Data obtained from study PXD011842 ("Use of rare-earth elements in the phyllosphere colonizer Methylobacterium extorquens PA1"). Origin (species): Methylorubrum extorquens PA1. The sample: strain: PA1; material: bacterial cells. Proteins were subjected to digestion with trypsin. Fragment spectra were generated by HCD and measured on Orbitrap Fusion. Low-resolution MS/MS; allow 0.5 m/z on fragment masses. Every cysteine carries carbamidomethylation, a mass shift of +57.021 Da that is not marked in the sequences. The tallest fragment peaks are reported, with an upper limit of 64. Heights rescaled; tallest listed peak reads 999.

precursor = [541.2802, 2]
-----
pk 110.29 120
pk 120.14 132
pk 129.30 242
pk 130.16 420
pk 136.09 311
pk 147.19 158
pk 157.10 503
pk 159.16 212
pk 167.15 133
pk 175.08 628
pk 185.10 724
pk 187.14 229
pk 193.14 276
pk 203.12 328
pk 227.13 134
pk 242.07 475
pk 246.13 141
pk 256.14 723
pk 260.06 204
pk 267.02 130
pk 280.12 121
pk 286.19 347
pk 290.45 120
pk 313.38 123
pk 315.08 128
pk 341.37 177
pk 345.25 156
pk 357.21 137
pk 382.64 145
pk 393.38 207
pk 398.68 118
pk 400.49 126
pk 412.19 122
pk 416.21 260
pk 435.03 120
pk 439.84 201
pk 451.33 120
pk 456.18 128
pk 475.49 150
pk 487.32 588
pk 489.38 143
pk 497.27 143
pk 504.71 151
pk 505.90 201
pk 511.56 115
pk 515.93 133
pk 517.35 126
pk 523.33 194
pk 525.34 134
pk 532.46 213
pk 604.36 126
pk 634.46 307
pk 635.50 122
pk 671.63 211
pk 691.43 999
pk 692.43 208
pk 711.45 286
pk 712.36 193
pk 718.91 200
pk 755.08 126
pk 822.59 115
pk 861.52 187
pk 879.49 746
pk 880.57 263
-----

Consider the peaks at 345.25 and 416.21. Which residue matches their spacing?
Measured gap 70.96 versus residue mass 71.04: a match to alanine (A).

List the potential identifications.
TTGMGFAAVAR (confidence 90%)

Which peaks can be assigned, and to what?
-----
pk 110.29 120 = ?
pk 120.14 132 = immonium F
pk 129.30 242 = ?
pk 130.16 420 = ?
pk 136.09 311 = ?
pk 147.19 158 = ?
pk 157.10 503 = y1-H2O
pk 159.16 212 = ?
pk 167.15 133 = ?
pk 175.08 628 = a2 or y1
pk 185.10 724 = b2-H2O
pk 187.14 229 = ?
pk 193.14 276 = ?
pk 203.12 328 = b2
pk 227.13 134 = ?
pk 242.07 475 = b3-H2O
pk 246.13 141 = y2
pk 256.14 723 = ?
pk 260.06 204 = b3
pk 267.02 130 = ?
pk 280.12 121 = ?
pk 286.19 347 = ?
pk 290.45 120 = ?
pk 313.38 123 = ?
pk 315.08 128 = ?
pk 341.37 177 = ?
pk 345.25 156 = y3
pk 357.21 137 = ?
pk 382.64 145 = ?
pk 393.38 207 = ?
pk 398.68 118 = ?
pk 400.49 126 = ?
pk 412.19 122 = ?
pk 416.21 260 = y4
pk 435.03 120 = ?
pk 439.84 201 = ?
pk 451.33 120 = ?
pk 456.18 128 = ?
pk 475.49 150 = ?
pk 487.32 588 = y5
pk 489.38 143 = ?
pk 497.27 143 = ?
pk 504.71 151 = ?
pk 505.90 201 = ?
pk 511.56 115 = ?
pk 515.93 133 = ?
pk 517.35 126 = ?
pk 523.33 194 = ?
pk 525.34 134 = ?
pk 532.46 213 = parent-H2O^2
pk 604.36 126 = ?
pk 634.46 307 = y6
pk 635.50 122 = y6 iso1
pk 671.63 211 = ?
pk 691.43 999 = y7
pk 692.43 208 = y7 iso1
pk 711.45 286 = ?
pk 712.36 193 = ?
pk 718.91 200 = ?
pk 755.08 126 = ?
pk 822.59 115 = y8
pk 861.52 187 = ?
pk 879.49 746 = y9
pk 880.57 263 = y9 iso1
-----

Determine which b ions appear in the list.
b2 and b3.

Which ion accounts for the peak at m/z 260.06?
That's b3 at m/z 260.06, in other words the first 3 residues (TTG), charge 1+.

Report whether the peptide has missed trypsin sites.
Missed sites: 0.